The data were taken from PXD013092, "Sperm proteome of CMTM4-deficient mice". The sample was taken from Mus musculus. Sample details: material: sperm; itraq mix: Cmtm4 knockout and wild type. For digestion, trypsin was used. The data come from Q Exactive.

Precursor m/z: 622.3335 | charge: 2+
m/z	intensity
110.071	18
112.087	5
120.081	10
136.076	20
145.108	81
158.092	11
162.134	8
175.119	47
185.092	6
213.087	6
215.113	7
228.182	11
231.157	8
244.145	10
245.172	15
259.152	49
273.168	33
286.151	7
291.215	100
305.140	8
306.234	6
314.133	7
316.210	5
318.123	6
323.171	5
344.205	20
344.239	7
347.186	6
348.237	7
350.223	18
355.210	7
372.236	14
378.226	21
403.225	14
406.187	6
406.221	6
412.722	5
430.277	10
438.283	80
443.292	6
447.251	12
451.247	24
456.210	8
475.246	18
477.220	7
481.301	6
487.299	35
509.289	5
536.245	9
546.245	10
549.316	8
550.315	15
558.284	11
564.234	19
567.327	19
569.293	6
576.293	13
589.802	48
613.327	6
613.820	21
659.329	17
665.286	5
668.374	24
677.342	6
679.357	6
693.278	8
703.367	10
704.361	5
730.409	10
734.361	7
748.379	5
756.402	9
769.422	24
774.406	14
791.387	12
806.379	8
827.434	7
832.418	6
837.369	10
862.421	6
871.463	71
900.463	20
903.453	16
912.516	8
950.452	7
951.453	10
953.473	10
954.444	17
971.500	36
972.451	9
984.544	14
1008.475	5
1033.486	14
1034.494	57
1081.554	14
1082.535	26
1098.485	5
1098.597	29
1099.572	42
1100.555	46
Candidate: [iTRAQ4plex]-QAMTTEFK[iTRAQ4plex] - very strong
Mods: an iTRAQ 4-plex tag on the N-terminus and an iTRAQ 4-plex tag on K8 | Molecular formula: C49[13C]6H90N12[15N]2O16S | Theoretical neutral mass: 1242.6522 Da | Precursor error: +0.2 ppm | Share of listed intensity explained: 35% | Bond coverage: 7 of 7 | Source protein: Serine hydroxymethyltransferase, cytosolic (Shmt1, P50431) | Precursor neutral mass: 1242.652 Da
Fragment annotation: 120.08 is imm F, 145.11 is tag ion, 245.17 is a1, 273.17 is b1, 291.22 is y1, 316.21 is a2, 344.21 is b2, 438.28 is y2, 447.25 is a3, 475.25 is b3, 549.32 is y3-H2O, 558.28 is b4-H2O, 567.33 is y3, 576.29 is b4, 613.33 is precursor-H2O²⁺, 613.82 is precursor-NH3²⁺, 659.33 is b5-H2O, 668.37 is y4, 677.34 is b5, 769.42 is y5, 806.38 is b6, 900.46 is y6, 971.50 is y7